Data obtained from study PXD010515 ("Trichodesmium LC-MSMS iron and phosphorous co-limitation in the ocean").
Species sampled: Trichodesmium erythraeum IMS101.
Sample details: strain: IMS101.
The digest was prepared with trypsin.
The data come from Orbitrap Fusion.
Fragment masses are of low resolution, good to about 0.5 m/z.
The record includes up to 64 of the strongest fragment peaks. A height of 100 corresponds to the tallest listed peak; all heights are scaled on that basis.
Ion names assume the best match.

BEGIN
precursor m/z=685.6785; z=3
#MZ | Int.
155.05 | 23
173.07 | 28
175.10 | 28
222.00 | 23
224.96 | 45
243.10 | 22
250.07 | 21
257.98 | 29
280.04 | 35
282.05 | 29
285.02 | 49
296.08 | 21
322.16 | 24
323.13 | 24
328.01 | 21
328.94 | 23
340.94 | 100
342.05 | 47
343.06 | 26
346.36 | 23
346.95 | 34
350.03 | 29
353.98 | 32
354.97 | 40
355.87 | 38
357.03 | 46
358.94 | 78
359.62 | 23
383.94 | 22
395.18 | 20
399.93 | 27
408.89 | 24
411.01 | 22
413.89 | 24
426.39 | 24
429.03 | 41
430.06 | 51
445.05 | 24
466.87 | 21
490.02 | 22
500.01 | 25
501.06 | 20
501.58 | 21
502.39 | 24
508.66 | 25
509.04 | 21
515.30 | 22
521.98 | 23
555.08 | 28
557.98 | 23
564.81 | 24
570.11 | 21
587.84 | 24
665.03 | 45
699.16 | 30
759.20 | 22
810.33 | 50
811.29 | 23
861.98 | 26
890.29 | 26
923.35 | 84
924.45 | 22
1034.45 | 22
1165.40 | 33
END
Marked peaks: y1 +R (175.10), y2 +F (322.16), y6 (810.33), y7 +I (923.35), y9 +LE (1165.40), b8 (759.20), b9 +M (890.29), b10(2+) +L (502.39), y8-H2O (1034.45), b5-H2O (430.06), y6+i (811.29), y7+i (924.45)
Call: TSTSADPVMLEIFNNLFR
Assignment confidence: 90%
Alternative assignments: none in contention
Formula: C91H143N23O29S
Share of listed intensity explained: 21%
Backbone bonds with an ion: 7 of 17
Protein match: 5-oxoprolinase (ATP-hydrolyzing) (Tery_1019, Q117C9)
Protein positions: 736-753
Organism: Trichodesmium erythraeum
Measured neutral mass: 2054.014 Da
Order not shown by the fragments: T1-V8, F13-L16